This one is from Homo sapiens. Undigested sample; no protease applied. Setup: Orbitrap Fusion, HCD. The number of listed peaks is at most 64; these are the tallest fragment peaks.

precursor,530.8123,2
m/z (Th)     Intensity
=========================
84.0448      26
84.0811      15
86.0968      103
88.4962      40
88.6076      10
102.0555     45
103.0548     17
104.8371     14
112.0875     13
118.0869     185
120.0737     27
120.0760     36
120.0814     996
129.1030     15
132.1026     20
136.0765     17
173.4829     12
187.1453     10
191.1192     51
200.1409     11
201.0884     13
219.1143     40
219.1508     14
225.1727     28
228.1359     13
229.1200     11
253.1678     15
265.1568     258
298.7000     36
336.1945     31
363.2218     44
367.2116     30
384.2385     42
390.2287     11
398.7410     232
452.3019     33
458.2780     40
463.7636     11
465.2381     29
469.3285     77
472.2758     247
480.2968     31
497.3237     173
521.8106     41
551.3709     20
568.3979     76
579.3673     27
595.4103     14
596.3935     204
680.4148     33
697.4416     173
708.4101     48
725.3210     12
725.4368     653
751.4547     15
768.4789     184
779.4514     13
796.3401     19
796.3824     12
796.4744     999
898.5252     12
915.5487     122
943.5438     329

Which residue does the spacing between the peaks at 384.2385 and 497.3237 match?
The observed gap, 113.0852, agrees with the residue mass of leucine or isoleucine (L/I), 113.0841.

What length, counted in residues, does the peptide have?
9 residues in total.

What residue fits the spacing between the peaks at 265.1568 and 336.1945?
The gap comes to 71.0377. The residue that fits is alanine (A), residue mass 71.0371.

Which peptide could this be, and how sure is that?
RLNLVEAFV
Probability correct: 99%

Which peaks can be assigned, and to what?
118.0869: y1 | 265.1568: y2 | 336.1945: y3 | 465.2381: y4 | 384.2385: b3 | 497.3237: b4 | 596.3935: b5 | 298.7000: b5++ | 725.4368: b6 | 363.2218: b6++ | 796.4744: b7 | 398.7410: b7++ | 943.5438: b8 | 472.2758: b8++ | 253.1678: b2-NH3 | 367.2116: b3-NH3 | 480.2968: b4-NH3 | 579.3673: b5-NH3 | 708.4101: b6-NH3 | 779.4514: b7-NH3 | 390.2287: b7-NH3++ | 463.7636: b8-NH3++ | 469.3285: a4 | 568.3979: a5 | 697.4416: a6 | 768.4789: a7 | 915.5487: a8 | 521.8106: prec-H2O++ | 191.1192: internal-AF-CO | 200.1409: internal-LN-CO | 201.0884: internal-EA | 219.1143: internal-AF | 228.1359: internal-LN | 229.1200: internal-VE | 84.0448: Imm-E-H2O | 86.0968: Imm-L/I | 102.0555: Imm-E | 112.0875: Imm-R-NH3 | 120.0814: Imm-F

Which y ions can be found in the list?
y1, y2, y3 and y4.